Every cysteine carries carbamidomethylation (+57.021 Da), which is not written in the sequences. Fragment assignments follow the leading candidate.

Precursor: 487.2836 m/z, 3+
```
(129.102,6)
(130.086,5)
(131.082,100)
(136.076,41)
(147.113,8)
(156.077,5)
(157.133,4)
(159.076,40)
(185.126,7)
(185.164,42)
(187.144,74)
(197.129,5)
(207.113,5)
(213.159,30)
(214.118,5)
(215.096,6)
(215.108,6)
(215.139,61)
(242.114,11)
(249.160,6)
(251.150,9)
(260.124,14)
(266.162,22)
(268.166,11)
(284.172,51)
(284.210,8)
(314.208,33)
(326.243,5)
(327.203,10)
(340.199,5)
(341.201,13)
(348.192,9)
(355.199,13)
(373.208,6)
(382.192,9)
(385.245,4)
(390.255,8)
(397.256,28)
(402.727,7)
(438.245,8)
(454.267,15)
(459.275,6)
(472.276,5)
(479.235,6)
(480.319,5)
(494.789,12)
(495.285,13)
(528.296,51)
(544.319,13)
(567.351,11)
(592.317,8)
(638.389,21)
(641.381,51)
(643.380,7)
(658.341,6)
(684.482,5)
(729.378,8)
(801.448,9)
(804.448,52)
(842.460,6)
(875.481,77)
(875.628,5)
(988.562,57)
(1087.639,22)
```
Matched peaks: 129.102 = y1-H2O+; 130.086 = y1-NH3+; 131.082 = a2+; 136.076 = Y immonium; 147.113 = y1+; 159.076 = b2+; 185.164 = int LV-CO; 187.144 = int TL-CO; 197.129 = int TL-H2O; 213.159 = int LV; 215.139 = int TL; 242.114 = b3-H2O+; 251.150 = int IH; 260.124 = b3+; 266.162 = y2-H2O+; 284.172 = y2+; 314.208 = int TLV; 326.243 = int LVL; 348.192 = int LAY; 355.199 = b4-H2O+; 373.208 = b4+; 382.192 = int MIH; 385.245 = int ATLV; 397.256 = y3+; 402.727 = y6++; 438.245 = y7++; 454.267 = b5-H2O+; 472.276 = b5+; 479.235 = int AYLM; 494.789 = y8++; 495.285 = y8++ isotope; 528.296 = y4+; 544.319 = y9++; 567.351 = b6-H2O+; 638.389 = b7-H2O+; 641.381 = y5+; 801.448 = b8-H2O+; 804.448 = y6+; 875.481 = y7+; 988.562 = y8+; 1087.639 = y9+
Best hit: SATLVLAYLMIHK
Conf.: high, 99%
Formula: C68H114N16O17S | Calculated monoisotopic mass: 1458.8269 Da | Mass error: +1.4 ppm | Matched intensity: 87% | Cleavages seen: 11 of 12 | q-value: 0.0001 | Protein match: Dual specificity phosphatase 29 (Dusp29, Q8BK84) | Observed mass: 1458.829 Da | Residues the ladder does not order: S1-A2

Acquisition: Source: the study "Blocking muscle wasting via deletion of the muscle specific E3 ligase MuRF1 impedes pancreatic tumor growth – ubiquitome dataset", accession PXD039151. Organism: Mus musculus. Recorded for this sample: material: tibialis anterior muscle (pooled); extract: diGly (K-ε-GG) ubiquitin remnant peptide enrichment. The digesting enzyme was trypsin. The spectra come from Orbitrap Fusion Lumos, and fragmentation was by HCD.